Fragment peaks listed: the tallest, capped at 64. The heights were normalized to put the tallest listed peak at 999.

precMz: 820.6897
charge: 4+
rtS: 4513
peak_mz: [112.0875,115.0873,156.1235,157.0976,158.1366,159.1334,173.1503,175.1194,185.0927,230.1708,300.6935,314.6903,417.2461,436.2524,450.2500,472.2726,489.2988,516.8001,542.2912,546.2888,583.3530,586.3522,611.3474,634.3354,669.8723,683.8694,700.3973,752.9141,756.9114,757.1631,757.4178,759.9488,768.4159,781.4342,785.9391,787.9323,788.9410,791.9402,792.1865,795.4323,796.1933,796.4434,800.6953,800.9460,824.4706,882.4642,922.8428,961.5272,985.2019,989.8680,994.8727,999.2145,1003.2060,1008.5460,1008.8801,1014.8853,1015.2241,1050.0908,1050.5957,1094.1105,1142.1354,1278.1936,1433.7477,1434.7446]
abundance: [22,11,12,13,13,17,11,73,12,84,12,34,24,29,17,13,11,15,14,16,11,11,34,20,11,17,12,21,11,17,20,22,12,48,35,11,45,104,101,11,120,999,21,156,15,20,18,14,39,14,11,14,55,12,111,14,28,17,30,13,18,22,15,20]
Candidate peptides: {"[TMT6plex]-AGGGRPSSPSPSVVS[Phospho]EK[TMT6plex]EK[TMT6plex]EELER": "probable"}
Mods: a TMT 6/10/11-plex tag on the N-terminus, phosphorylation on S15, a TMT 6/10/11-plex tag on K17 and a TMT 6/10/11-plex tag on K19
Elemental formula: C128[13C]12H235N35[15N]3O49P
Error: +5.5 ppm
Explained intensity: 23%
Backbone bonds with an ion: 12 of 23
Protein: Calcium-dependent secretion activator 1 (Cadps, Q80TJ1)
Position in protein: 82-105
Measured neutral mass: 3278.730 Da
Residues whose order the peaks leave open: A1-G4, P6-S8, P9-S10, P11-S12, V14-S15, K17-E18, K19-E20, L22-E23
Fragment annotation:
ion	m/z
y1	175.1194
y3	417.2461
y4	546.2888
y6^2	516.8001
y8^2	759.9488
y9^2	824.4706
b4	472.2726
b5^2	314.6903
b8^2	450.2500
b10^2	542.2912
b12^2	634.3354
b13^2	683.8694
y14-H3PO4^2	1050.0908
y16-H3PO4^2	1142.1354
b5-NH3	611.3474
b7-NH3	795.4323
b8-NH3	882.4642
prec-H3PO4^4	796.1933
immonium R-NH3	112.0875
whole tag	230.1708
y14-H3PO4^2+i	1050.5957

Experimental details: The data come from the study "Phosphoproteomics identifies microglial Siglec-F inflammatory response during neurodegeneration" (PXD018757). Species of origin: Mus musculus. Conditions of this sample: method: TMT labelled, phosphopeptide enrichment, LC-MS/MS. The enzyme used for digestion was trypsin. The method of fragmentation was HCD.